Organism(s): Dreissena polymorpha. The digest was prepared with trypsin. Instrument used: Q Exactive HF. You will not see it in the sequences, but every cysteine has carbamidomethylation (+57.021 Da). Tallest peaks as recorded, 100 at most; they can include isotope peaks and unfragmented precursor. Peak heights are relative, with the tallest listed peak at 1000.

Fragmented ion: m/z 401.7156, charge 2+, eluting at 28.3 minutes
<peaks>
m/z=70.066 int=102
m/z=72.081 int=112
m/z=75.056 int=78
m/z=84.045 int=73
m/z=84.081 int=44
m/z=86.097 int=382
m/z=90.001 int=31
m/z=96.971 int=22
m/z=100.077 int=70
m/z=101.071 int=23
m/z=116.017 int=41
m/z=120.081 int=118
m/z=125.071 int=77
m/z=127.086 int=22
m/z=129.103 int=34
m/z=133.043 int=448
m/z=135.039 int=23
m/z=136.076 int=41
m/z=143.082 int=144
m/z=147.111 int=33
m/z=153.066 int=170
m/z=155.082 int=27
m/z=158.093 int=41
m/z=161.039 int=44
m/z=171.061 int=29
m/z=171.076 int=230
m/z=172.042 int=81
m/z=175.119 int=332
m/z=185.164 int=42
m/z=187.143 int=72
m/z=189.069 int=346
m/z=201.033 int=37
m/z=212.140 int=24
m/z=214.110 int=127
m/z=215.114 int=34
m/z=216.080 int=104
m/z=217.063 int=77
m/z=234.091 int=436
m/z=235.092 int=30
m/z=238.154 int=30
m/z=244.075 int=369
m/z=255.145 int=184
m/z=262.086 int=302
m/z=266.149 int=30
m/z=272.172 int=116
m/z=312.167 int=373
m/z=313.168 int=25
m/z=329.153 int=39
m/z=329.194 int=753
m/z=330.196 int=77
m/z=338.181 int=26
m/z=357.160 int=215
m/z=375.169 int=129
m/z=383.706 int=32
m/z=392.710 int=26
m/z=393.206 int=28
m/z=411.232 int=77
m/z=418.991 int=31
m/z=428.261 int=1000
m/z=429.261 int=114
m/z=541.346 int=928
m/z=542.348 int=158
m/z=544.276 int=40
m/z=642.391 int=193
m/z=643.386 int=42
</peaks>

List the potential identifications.
  CTLVGPR, very high, 99%

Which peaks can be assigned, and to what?
428.261 (y4), 541.346 (y5), 329.194 (y3), 133.043 (a1), 234.091 (a2), 86.097 (immonium L/I), 312.167 (y3-NH3), 244.075 (b2-H2O), 175.119 (y1), 262.086 (b2), 357.160 (b3-H2O), 642.391 (y6), 255.145 (y2-NH3), 542.348 (y5 isotope), 375.169 (b3), 272.172 (y2), 429.261 (y4 isotope), 72.081 (immonium V), 70.066 (immonium P), 330.196 (y3 isotope), 411.232 (y4-NH3), 158.093 (y1-NH3), 235.092 (a2 isotope), 393.206 (precursor-NH3(2+)), 155.082 (int(GP)), 392.710 (precursor-H2O(2+)), 313.168 (y3-NH3 isotope), 127.086 (int(GP-CO))

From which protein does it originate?
Uncharacterized protein (DPMN_082620, A0A9D3YBA2), residues 31 to 37 (not unique: other genes encoding it, 8).

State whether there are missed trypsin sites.
There are none.

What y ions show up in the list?
y1, y2, y3, y4, y5 and y6.

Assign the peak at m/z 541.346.
The peak at m/z 541.346 is the ion y5, which here means the last 5 residues (LVGPR), charge 1+.